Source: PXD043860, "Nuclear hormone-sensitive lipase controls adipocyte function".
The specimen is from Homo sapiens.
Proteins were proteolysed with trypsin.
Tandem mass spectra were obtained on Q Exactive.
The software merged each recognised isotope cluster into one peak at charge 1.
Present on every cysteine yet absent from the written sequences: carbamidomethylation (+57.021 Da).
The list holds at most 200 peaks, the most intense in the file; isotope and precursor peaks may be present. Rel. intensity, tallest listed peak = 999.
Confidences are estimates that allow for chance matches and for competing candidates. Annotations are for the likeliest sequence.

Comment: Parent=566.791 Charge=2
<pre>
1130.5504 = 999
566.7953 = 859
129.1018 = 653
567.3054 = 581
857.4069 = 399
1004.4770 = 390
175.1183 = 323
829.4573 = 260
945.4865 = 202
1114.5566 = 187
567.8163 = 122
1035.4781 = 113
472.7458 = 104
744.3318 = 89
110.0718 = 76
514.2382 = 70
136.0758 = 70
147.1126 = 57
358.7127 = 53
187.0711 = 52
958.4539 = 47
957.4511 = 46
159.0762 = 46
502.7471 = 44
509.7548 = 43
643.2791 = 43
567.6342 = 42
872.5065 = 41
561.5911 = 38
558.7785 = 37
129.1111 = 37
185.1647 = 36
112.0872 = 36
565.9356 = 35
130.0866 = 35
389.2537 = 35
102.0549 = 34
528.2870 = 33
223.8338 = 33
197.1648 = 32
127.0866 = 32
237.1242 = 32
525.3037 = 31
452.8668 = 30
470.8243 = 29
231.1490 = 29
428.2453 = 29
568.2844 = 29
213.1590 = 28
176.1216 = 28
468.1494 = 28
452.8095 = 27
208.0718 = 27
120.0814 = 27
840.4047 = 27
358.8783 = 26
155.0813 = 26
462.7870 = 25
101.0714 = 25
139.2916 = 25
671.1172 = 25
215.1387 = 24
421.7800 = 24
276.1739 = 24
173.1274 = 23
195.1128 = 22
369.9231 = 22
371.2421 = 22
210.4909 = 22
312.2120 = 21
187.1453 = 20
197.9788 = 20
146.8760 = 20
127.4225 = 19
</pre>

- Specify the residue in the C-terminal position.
  Arginine, i.e. R.

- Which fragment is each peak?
  175.1183 (y1), 514.2382 (y4), 643.2791 (y5), 744.3318 (y6), 857.4069 (y7), 1004.4770 (y8), 502.7471 (y8^2+), 276.1739 (b2), 389.2537 (b3), 958.4539 (b8), 371.2421 (b3-H2O), 102.0549 (Imm-E), 110.0718 (Imm-H), 112.0872 (Imm-R-NH3), 120.0814 (Imm-F), 176.1216 (y1 isotope)

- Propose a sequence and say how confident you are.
  * KFLTESHDR (prob. 0.99)

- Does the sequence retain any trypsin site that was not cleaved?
  1, C-terminal to K1.

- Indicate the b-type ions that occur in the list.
  b2, b3 and b8.

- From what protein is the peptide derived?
  Serine protease HTRA1 (HTRA1, Q92743), residues 362 to 370.

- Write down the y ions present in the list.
  y1, y4, y5, y6, y7 and y8.